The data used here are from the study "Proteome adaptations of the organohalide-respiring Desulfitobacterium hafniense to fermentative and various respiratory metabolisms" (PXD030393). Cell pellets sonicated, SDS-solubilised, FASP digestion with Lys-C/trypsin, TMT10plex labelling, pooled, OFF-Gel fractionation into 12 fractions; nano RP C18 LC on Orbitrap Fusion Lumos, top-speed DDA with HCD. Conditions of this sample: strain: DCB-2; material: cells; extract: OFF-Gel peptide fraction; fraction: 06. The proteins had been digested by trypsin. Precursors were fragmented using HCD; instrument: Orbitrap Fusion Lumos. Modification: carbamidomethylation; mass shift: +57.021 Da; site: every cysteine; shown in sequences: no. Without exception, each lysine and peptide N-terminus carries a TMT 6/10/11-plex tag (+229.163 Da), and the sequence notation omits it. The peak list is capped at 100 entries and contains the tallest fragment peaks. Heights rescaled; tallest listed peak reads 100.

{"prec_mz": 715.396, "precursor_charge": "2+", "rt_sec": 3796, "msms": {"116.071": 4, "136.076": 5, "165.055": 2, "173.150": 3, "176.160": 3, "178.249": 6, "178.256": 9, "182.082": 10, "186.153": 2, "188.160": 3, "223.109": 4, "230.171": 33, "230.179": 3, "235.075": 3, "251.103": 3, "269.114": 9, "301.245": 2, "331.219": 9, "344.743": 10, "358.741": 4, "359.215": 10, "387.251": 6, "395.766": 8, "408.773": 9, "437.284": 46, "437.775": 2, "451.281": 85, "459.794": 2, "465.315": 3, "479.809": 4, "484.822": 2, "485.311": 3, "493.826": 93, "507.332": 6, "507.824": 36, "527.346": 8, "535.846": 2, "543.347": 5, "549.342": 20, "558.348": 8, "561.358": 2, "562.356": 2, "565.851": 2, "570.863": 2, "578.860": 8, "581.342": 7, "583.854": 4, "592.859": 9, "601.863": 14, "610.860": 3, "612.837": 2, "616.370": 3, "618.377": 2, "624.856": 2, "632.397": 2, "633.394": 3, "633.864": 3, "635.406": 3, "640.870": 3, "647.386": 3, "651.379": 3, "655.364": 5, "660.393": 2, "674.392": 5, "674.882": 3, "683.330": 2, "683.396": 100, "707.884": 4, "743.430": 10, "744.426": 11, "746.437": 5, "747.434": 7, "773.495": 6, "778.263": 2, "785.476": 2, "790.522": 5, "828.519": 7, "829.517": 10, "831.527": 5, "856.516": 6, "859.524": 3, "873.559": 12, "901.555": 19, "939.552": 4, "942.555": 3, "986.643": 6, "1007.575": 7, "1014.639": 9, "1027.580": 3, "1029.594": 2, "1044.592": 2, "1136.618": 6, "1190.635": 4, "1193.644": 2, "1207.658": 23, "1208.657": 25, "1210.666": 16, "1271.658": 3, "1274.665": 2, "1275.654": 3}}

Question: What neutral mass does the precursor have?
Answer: Mass (neutral) 1428.777 Da, computed as (m/z − 1.00728) × 2.

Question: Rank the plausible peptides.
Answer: EKGQIM[Oxidation]SY - 0.99

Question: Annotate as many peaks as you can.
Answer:
136.08 → imm Y
182.08 → y1
230.17 → intact tag
251.10 → y2-18
269.11 → y2
331.22 → a1
359.22 → b1
451.28 → b4^2+
507.82 → b5^2+
543.35 → int KGQ
581.34 → b6^2+
624.86 → b7^2+
683.40 → parent-64^2+
773.50 → b3
873.56 → a4
901.56 → b4
986.64 → a5
1007.58 → y7-64
1014.64 → b5

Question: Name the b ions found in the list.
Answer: b1, b3, b4, b5, b6 and b7.